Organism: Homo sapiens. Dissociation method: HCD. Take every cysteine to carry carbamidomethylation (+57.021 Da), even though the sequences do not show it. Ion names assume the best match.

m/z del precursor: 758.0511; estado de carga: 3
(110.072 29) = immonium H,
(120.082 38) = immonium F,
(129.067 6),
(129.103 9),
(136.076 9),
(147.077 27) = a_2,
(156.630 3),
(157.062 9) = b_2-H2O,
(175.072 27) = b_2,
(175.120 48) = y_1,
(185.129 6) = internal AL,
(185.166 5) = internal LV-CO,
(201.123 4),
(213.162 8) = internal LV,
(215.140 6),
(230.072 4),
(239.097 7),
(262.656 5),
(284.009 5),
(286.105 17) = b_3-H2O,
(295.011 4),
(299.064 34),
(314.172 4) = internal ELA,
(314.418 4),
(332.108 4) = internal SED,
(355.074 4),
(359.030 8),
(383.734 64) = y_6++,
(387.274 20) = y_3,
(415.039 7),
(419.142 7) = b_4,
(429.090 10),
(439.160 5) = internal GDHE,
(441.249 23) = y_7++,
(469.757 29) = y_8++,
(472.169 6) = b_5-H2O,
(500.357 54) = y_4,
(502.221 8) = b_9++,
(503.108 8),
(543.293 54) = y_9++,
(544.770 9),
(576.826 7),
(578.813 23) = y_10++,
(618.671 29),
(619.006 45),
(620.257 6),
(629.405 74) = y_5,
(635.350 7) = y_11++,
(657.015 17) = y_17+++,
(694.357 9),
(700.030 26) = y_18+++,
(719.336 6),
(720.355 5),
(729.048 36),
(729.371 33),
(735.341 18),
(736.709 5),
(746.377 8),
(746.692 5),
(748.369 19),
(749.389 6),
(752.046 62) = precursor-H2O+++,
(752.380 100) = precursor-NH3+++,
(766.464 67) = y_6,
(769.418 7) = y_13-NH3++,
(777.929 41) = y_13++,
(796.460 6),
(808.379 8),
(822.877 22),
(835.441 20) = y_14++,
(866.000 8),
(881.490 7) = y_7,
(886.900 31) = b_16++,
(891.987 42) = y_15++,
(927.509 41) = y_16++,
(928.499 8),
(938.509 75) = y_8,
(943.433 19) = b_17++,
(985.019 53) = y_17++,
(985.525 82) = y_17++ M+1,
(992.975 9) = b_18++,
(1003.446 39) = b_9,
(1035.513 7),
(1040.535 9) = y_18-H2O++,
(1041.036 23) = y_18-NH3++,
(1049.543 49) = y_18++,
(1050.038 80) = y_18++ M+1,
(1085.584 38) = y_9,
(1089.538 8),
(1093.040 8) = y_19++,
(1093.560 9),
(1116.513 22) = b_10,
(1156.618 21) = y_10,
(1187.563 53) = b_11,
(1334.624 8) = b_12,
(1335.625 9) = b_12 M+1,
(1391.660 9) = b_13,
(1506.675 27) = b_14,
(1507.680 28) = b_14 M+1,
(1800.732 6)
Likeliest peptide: SSEDALDRELAFGDHELVIR
Confidence: 0.99
PTMs: none
Intensity explained: 79%
Bonds covered: 18 of 19
Residues whose order the peaks leave open: R8-E9